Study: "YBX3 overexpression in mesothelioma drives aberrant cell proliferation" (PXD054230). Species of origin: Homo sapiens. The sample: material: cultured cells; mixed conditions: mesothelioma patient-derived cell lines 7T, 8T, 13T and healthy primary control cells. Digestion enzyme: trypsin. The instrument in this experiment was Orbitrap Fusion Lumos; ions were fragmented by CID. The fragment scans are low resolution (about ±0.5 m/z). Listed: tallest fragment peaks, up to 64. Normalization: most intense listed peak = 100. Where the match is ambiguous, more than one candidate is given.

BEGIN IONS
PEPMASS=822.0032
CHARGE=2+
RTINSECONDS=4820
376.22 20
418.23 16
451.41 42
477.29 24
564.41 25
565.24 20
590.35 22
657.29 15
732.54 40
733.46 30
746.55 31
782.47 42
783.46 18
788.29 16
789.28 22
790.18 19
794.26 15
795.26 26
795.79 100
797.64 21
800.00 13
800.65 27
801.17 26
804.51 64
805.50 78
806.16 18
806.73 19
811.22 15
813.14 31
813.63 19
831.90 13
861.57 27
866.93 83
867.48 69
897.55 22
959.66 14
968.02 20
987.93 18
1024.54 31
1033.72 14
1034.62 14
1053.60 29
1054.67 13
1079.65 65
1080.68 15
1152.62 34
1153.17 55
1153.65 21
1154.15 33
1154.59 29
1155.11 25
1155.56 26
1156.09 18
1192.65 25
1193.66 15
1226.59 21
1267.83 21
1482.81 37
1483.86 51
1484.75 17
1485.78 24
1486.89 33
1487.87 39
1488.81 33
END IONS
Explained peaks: b8 1079.65, y4 782.47, y1 451.41, precursor-H2O++ 813.14, b5 746.55, y7 1053.60, b6 861.57, y2 564.41, b9 1192.65, b2 477.29, y5 897.55, b3 590.35, y9 1267.83, b1 376.22, y4 iso1 783.46, b9 iso1 1193.66, b8 iso1 1080.68, y7 iso1 1054.67
Top hit: (tmtpro)-ATIGVDFALK(tmtpro)
Reliability: 0.99
Monoisotopic mass: 1641.9951 Da | Bond coverage: 7 of 9 | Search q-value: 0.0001 | Measured neutral mass: 1641.992 Da | Order taken from the database: G4-V5, F7-A8